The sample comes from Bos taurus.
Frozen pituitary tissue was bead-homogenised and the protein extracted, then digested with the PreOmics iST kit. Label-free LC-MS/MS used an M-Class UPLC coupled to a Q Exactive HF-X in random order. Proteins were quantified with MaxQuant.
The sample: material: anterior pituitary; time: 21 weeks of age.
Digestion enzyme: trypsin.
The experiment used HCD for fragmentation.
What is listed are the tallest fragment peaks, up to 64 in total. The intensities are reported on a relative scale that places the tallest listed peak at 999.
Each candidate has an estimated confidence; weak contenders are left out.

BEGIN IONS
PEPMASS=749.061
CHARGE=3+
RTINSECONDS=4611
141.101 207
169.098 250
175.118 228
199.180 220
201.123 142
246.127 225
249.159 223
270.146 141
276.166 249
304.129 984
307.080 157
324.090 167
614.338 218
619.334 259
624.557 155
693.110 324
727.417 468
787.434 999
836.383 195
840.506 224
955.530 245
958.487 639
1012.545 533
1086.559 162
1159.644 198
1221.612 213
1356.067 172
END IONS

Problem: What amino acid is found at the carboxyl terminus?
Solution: R, arginine.

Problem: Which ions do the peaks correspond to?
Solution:
175.118,y1 +R
276.166,y2 +T
619.334,y5 +TLE
787.434,y7 +PA
958.487,y9 +GN
1086.559,y10 +Q
614.338,b6
727.417,b7 +L
840.506,b8 +L
955.530,b9 +D
1012.545,b10 +G
1159.644,b11 +F
141.101,internal PA-CO
169.098,internal PA
270.146,internal PAT

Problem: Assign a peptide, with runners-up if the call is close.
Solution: RPVGGFLLDGFQGNPATLETR
Conf.: 0.99
Competing matches: nothing close

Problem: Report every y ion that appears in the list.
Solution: y1, y2, y5, y7, y9 and y10.